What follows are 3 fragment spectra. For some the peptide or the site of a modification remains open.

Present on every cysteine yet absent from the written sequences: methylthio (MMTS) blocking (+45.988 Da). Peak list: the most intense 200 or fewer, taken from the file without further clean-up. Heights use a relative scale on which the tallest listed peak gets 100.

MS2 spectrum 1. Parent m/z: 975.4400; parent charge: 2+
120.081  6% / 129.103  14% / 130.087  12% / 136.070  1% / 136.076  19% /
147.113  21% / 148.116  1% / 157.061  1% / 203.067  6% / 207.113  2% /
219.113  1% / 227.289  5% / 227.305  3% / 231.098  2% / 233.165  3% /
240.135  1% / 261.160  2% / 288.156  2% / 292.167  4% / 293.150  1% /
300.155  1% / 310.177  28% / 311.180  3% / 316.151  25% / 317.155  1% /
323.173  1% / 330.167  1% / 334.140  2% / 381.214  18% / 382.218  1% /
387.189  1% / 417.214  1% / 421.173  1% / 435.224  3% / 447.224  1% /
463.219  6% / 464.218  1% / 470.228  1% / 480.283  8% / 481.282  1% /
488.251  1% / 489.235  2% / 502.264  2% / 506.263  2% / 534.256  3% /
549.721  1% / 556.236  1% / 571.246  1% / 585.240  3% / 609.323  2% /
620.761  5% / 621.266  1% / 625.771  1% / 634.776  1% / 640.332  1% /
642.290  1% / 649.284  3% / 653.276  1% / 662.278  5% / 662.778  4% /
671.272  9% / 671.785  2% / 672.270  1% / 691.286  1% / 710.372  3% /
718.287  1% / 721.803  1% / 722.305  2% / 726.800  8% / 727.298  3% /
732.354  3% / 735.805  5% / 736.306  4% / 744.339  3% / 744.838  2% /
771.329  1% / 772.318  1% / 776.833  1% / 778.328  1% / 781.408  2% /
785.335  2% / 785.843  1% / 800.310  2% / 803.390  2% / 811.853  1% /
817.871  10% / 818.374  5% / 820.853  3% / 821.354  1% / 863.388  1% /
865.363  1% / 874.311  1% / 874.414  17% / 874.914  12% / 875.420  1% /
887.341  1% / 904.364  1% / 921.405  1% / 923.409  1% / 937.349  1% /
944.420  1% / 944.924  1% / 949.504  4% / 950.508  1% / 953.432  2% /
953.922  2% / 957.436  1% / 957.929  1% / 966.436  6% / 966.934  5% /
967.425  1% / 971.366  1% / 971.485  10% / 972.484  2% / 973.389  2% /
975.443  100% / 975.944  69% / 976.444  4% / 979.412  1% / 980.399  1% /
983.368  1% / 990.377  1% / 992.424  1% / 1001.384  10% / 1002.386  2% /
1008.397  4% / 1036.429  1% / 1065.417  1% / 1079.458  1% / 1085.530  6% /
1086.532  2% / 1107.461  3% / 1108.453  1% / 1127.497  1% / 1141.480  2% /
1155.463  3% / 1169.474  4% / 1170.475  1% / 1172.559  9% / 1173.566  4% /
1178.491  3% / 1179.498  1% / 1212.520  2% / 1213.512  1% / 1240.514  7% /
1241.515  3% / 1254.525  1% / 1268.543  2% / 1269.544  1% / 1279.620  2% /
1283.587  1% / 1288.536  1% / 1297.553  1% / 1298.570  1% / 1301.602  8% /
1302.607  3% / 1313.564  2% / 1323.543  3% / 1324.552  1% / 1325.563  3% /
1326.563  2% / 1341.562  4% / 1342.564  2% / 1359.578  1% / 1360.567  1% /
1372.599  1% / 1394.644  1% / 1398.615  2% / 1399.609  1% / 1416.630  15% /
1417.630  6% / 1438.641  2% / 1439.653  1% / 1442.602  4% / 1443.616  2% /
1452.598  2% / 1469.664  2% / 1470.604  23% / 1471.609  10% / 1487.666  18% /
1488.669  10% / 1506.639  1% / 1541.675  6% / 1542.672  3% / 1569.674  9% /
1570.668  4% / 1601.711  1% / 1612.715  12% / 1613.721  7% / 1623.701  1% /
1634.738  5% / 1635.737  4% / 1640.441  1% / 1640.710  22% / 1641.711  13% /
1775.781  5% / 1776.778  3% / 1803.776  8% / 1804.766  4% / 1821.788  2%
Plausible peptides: none found

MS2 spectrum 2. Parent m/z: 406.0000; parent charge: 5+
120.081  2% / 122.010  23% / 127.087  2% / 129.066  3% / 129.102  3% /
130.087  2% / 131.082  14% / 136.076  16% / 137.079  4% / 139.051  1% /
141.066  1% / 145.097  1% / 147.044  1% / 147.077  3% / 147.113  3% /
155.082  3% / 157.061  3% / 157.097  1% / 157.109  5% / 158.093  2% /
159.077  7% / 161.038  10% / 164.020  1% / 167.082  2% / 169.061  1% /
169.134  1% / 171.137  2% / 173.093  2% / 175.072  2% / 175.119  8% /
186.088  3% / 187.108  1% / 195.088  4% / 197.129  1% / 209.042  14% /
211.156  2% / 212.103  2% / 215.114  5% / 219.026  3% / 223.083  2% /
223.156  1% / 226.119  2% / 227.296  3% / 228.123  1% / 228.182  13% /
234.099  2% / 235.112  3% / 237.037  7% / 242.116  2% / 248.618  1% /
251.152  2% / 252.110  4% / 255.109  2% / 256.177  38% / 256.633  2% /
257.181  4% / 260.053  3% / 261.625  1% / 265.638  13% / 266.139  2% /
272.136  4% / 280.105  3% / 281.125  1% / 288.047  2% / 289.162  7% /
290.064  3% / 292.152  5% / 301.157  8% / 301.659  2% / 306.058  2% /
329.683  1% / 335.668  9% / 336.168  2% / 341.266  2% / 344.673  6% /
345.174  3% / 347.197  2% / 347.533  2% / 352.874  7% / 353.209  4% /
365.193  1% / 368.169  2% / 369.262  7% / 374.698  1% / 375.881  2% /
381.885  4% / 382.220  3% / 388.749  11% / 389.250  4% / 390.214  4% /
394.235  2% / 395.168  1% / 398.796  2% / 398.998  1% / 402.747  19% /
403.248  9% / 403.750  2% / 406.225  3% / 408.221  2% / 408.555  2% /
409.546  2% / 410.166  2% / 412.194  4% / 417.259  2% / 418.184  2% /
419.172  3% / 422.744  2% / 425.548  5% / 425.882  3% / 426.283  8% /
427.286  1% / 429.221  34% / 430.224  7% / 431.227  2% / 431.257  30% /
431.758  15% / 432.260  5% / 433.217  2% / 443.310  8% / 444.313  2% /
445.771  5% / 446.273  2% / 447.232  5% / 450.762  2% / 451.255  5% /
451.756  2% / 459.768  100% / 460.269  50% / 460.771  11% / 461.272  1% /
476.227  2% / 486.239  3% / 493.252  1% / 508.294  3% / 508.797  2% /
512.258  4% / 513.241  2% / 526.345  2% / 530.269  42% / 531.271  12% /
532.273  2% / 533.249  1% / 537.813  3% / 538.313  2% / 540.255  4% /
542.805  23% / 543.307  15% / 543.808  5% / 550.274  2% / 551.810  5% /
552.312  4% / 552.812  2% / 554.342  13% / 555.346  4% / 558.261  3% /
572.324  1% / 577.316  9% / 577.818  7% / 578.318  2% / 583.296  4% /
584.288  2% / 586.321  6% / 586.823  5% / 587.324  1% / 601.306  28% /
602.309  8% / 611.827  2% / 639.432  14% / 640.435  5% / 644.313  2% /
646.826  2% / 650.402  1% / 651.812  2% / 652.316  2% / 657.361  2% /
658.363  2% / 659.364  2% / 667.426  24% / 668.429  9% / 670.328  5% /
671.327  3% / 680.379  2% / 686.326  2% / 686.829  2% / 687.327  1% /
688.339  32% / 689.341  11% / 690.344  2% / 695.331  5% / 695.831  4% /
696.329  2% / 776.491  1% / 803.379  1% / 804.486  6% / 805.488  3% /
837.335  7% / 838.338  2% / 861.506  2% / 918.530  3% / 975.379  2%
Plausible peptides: unassigned

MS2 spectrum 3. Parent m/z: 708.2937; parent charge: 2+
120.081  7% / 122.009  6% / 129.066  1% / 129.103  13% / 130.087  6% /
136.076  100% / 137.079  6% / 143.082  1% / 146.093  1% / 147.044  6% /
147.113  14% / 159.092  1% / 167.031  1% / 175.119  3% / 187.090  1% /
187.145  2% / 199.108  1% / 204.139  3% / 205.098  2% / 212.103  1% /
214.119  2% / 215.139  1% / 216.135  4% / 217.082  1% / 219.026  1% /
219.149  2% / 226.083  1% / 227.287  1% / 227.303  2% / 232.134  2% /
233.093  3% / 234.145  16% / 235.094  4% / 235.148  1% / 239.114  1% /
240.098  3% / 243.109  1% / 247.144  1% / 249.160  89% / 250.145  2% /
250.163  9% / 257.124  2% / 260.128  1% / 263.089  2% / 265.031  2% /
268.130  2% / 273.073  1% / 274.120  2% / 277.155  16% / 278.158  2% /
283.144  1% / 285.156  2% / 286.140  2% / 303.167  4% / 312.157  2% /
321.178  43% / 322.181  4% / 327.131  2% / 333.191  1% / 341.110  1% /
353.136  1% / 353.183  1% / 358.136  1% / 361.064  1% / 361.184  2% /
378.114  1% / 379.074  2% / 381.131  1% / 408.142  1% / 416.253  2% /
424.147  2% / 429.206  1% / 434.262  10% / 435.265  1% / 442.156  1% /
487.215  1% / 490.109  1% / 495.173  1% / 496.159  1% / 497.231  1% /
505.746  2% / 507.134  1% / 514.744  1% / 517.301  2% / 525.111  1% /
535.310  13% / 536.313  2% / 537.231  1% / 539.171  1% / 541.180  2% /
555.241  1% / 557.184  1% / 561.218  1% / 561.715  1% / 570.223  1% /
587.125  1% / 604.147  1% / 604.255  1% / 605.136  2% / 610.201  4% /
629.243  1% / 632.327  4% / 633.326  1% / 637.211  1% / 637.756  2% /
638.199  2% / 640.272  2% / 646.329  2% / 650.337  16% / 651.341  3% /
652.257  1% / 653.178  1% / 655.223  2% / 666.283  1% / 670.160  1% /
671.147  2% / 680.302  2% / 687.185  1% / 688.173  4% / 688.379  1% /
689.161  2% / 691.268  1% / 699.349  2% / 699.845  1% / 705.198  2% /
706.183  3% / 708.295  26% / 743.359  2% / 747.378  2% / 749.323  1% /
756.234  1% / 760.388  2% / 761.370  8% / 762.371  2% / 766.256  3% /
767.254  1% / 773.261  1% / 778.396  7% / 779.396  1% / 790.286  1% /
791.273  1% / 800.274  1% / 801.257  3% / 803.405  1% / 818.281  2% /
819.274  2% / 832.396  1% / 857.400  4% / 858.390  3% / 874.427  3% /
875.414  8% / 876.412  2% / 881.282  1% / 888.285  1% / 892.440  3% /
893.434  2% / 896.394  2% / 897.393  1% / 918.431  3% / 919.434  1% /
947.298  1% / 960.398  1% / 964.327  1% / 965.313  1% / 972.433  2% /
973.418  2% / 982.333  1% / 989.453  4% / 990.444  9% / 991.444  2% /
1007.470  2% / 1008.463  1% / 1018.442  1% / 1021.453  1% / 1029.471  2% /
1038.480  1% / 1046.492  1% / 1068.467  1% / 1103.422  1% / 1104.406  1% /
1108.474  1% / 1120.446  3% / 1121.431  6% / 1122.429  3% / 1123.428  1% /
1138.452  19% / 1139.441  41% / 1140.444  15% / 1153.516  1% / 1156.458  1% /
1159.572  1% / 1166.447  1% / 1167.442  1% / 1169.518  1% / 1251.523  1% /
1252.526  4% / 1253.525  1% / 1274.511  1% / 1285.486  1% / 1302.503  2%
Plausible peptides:
1. YICDN[Ammonia-loss]QDTISSK (more likely than not)
2. YICDNQ[Ammonia-loss]DTISSK (less likely)
Same sequence; the site is what is uncertain.
Annotation (best match):
147.113  y1
234.145  y2
321.178  y3
434.262  y4
535.310  y5
650.337  y6
778.396  y7
875.414  y8
990.444  y9
1139.441  y10
570.223  y10 2+
1252.526  y11
277.155  b2
541.180  b4
638.199  b5
766.256  b6
881.282  b7
982.333  b8
129.103  y1-H2O
130.087  y1-NH3
216.135  y2-H2O
303.167  y3-H2O
416.253  y4-H2O
517.301  y5-H2O
632.327  y6-H2O
760.388  y7-H2O
761.370  y7-NH3
857.400  y8-H2O
858.390  y8-NH3
429.206  y8-H2O 2+
972.433  y9-H2O
973.418  y9-NH3
487.215  y9-NH3 2+
1121.431  y10-H2O
561.218  y10-H2O 2+
561.715  y10-NH3 2+
408.142  b3-H2O
964.327  b8-H2O
965.313  b8-NH3
249.160  a2
610.201  a5
708.295  prec 2+
187.145  internal TI-CO
215.139  internal TI
217.082  internal DT
226.083  internal N[Ammonia-loss]Q
235.094  internal IC-CO
263.089  internal IC
265.031  internal CD
341.110  internal DN[Ammonia-loss]Q
378.114  internal ICD
442.156  internal N[Ammonia-loss]QDT
490.109  internal CDN[Ammonia-loss]Q
136.076  imm Y
137.079  imm Y isotope
235.148  y2 isotope
250.163  a2 isotope
278.158  b2 isotope
322.181  y3 isotope
435.265  y4 isotope
536.313  y5 isotope
633.326  y6-H2O isotope
651.341  y6 isotope
762.371  y7-NH3 isotope
767.254  b6 isotope
779.396  y7 isotope
876.412  y8 isotope
991.444  y9 isotope
1122.429  y10-H2O isotope
1123.428  y10-H2O 2nd isotope
1140.444  y10 isotope
1253.525  y11 isotope

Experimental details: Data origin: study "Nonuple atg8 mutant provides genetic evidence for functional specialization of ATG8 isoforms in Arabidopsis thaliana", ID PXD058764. The sample material stems from Arabidopsis thaliana. Sample details: strain: Col-0; material: seedlings, 7-day-old; extract: streptavidin pull-down of biotinylated proteins, on-bead trypsin digest. Digestion protease: trypsin. MS instrument: Orbitrap Exploris 480 | fragmentation: HCD.